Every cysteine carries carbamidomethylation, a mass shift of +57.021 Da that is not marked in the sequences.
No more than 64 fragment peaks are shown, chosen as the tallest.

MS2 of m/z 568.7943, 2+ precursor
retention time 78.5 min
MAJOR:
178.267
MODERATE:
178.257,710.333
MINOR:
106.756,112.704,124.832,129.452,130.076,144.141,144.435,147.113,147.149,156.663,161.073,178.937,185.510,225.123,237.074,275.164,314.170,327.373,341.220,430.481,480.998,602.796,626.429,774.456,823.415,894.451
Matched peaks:
| m/z | ion |
|---|---|
| 147.11 | y1 |
| 823.42 | y7 |
| 894.45 | y8 |
| 314.17 | b3 |
| 225.12 | b2-H2O |
Peptide candidates:
* EIAVFEVDSK (fairly confident)
Formula: C51H81N11O18
Matched intensity: 14%
Cleavages seen: 3 of 9
Protein match: Zinc finger protein 143 (ZNF143, A0A2I3M4E9)
Residues: 602-611
Measured neutral mass: 1135.574 Da

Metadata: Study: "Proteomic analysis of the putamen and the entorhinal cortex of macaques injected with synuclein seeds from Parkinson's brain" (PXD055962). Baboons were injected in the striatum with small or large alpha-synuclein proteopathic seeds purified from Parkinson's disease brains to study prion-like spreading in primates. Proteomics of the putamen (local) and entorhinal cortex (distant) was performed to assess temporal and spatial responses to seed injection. The sample: organism: Papio (baboon). Proteolysis: trypsin. Precursors were fragmented using HCD; instrument: Orbitrap Fusion Lumos.